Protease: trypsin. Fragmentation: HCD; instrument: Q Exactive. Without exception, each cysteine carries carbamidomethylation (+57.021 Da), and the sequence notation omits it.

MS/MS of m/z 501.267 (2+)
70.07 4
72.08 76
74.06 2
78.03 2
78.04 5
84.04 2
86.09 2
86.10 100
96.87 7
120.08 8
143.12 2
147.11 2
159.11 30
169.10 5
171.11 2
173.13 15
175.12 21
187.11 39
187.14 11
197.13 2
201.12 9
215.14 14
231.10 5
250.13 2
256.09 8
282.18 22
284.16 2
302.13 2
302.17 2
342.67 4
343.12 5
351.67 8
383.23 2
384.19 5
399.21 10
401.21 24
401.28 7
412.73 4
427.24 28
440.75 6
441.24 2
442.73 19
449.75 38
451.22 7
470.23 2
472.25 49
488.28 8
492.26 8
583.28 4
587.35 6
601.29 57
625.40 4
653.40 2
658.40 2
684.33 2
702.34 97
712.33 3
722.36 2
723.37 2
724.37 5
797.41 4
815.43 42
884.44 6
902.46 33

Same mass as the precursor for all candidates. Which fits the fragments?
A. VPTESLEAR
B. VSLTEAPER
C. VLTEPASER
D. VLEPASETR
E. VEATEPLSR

B. Number of matched b and y ions: 4 for A, 9 for B, 2 for C, 2 for D and 2 for E.

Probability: 99%
Annotation: 70.07 -> imm(P); 72.08 -> imm(V); 74.06 -> imm(T); 84.04 -> imm(E-H2O); 86.10 -> imm(L/I); 159.11 -> a2; 169.10 -> b2-H2O; 173.13 -> int SL-CO; 175.12 -> y1; 187.11 -> b2; 187.14 -> int LT-CO; 197.13 -> int LT-H2O; 201.12 -> int SL; 215.14 -> int LT; 231.10 -> int TE; 282.18 -> b3-H2O; 302.13 -> int TEA; 342.67 -> y6-H2O 2+; 351.67 -> y6 2+; 383.23 -> b4-H2O; 384.19 -> y3-NH3; 399.21 -> y7-H2O 2+; 401.21 -> y3; 442.73 -> y8-H2O 2+; 472.25 -> y4; 492.26 -> p-H2O 2+; 583.28 -> y5-H2O; 601.29 -> y5; 684.33 -> y6-H2O; 702.34 -> y6; 815.43 -> y7; 884.44 -> y8-H2O; 902.46 -> y8